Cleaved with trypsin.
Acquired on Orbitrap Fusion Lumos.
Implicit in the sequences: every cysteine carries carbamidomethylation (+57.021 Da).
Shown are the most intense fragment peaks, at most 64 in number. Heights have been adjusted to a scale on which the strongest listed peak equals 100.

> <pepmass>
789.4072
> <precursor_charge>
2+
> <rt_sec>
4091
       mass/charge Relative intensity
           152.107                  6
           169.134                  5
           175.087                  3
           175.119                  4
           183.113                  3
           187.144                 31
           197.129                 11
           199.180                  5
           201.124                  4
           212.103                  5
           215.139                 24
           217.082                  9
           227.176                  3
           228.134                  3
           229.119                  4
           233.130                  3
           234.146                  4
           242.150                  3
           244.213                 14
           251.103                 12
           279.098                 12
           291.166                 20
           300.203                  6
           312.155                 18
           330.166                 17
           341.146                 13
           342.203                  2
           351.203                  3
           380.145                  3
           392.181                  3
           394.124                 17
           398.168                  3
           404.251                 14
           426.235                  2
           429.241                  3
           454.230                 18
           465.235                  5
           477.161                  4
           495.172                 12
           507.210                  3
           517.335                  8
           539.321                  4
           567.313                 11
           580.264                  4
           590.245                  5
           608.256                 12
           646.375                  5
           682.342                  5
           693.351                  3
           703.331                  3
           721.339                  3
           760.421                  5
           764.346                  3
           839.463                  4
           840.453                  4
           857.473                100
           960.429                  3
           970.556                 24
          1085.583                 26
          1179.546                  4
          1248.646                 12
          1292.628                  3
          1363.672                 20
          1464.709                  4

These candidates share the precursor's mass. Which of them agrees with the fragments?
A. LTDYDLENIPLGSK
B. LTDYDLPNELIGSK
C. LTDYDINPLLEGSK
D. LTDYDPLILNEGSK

(B)
Matched b and y ions per candidate: 15 for A, 18 for B, 15 for C and 12 for D.

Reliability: 99%
Peak annotations:
m/z 857.47: y_8
m/z 187.14: a_2
m/z 1085.58: y_10
m/z 970.56: y_9
m/z 215.14: b_2
m/z 1363.67: y_12
m/z 291.17: y_3
m/z 312.16: b_3-H2O
m/z 454.23: int(LPNE)
m/z 330.17: b_3
m/z 394.12: int(DYD)
m/z 404.25: y_4
m/z 341.15: int(PNE)
m/z 251.10: int(DY-CO)
m/z 1248.65: y_11
m/z 608.26: b_5
m/z 495.17: int(TDYD)
m/z 279.10: int(DY)
m/z 197.13: b_2-H2O
m/z 567.31: int(PNELI)
m/z 217.08: int(TD)
m/z 517.34: y_5
m/z 212.10: int(PN)
m/z 760.42: y_7
m/z 590.25: b_5-H2O
m/z 646.38: y_6
m/z 199.18: int(LI-CO)
m/z 682.34: y_12^2
m/z 229.12: int(DL)
m/z 1464.71: y_13
m/z 840.45: y_8-NH3
m/z 201.12: int(DL-CO)
m/z 839.46: y_8-H2O
m/z 234.15: y_2
m/z 580.26: a_5
m/z 392.18: int(YDL)
m/z 380.15: int(TDY)
m/z 227.18: int(LI)
m/z 429.24: y_8^2
m/z 721.34: b_6
m/z 703.33: b_6-H2O
m/z 507.21: int(DYDL)